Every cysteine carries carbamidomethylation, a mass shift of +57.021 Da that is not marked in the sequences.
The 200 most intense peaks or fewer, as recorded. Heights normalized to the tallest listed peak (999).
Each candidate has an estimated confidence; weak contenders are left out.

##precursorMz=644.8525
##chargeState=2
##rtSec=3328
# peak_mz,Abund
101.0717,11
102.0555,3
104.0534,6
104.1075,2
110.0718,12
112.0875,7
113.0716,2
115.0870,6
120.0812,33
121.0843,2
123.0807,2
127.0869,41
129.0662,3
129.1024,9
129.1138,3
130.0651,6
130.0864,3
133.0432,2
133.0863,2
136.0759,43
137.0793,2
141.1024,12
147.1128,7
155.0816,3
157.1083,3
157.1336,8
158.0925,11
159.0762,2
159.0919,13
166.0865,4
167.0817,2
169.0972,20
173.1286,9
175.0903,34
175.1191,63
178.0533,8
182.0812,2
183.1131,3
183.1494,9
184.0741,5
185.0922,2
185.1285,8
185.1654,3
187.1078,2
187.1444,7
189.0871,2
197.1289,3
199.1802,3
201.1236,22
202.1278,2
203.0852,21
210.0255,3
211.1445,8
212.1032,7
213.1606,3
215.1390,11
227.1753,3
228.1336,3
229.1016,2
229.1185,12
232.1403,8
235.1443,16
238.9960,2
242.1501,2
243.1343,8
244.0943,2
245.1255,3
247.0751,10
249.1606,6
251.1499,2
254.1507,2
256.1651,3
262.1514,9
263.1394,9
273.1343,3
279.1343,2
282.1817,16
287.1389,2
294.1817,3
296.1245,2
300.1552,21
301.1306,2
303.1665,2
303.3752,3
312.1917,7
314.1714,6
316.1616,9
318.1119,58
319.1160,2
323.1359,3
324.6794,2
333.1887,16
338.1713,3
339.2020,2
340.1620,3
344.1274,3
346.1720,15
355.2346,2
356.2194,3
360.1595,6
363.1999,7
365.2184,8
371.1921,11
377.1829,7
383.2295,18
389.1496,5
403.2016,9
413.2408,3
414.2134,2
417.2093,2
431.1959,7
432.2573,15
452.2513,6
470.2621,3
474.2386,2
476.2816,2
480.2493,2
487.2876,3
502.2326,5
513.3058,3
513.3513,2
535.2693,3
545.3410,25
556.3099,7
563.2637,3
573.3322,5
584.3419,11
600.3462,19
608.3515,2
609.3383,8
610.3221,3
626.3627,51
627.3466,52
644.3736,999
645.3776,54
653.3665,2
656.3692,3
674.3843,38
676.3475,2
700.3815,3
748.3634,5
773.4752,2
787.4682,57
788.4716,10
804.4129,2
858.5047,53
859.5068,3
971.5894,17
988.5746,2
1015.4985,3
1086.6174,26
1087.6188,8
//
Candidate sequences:
- AMDLALELVTGR (firm)
Mods: none
Molecular formula: C55H97N15O18S
Cleavages seen: 11 of 11
Fragment assignments:
| m/z | ion |
|---|---|
| 102.0555 | imm E |
| 104.0534 | imm M |
| 112.0875 | imm R-NH3 |
| 129.1138 | imm R |
| 157.1083 | y1-H2O |
| 158.0925 | y1-NH3 |
| 175.0903 | a2 |
| 175.1191 | y1 |
| 203.0852 | b2 |
| 232.1403 | y2 |
| 300.1552 | internal-DLA |
| 314.1714 | internal-ALE |
| 316.1616 | y3-NH3 |
| 318.1119 | b3 |
| 319.1160 | b3 13C |
| 333.1887 | y3 |
| 356.2194 | internal-LEL |
| 360.1595 | internal-MDL |
| 403.2016 | a4 |
| 413.2408 | internal-DLAL |
| 431.1959 | b4 |
| 432.2573 | y4 |
| 474.2386 | a5 |
| 502.2326 | b5 |
| 545.3410 | y5 |
| 609.3383 | y11²⁺ |
| 656.3692 | y6-H2O |
| 674.3843 | y6 |
| 787.4682 | y7 |
| 788.4716 | y7 13C |
| 858.5047 | y8 |
| 859.5068 | y8 13C |
| 971.5894 | y9 |
| 1086.6174 | y10 |
| 1087.6188 | y10 13C |

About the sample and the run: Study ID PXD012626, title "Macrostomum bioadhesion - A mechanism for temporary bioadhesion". In terms of species, the sample is from Macrostomum lignano. Digestion enzyme: trypsin. Tandem mass spectra were obtained on Q Exactive by means of HCD fragmentation.